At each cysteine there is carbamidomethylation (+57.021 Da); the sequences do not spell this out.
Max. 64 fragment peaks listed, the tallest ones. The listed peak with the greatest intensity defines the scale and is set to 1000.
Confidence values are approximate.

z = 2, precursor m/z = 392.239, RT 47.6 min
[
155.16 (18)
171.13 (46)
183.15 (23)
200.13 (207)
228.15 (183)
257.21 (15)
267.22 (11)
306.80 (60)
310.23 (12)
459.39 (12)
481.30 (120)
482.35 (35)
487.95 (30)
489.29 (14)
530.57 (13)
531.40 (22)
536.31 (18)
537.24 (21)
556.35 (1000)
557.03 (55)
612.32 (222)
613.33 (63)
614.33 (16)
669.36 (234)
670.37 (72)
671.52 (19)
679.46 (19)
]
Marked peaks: 556.35 = y5+, 669.36 = y6+, 200.13 = a2+, 228.15 = b2+, 670.37 = y6+ 13C
Shortlist: {"NIPVNVK": "90%"}
Intensity explained: 66%; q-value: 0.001; Taxon: Bdellovibrio bacteriovorus; Observed mass: 782.463 Da; Order not fixed by the main ion series: P3-K7

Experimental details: Experimental condition: organism: Bdellovibrio bacteriovorus; material: cells; extract: sucrose gradient top fraction (soluble cytosolic proteins); method: LTQ Orbitrap Velos, CID, 120 min stepped gradient. Proteins were cut into peptides with trypsin. Fragmented using CID. Expect fragment mass errors of up to 0.5 m/z.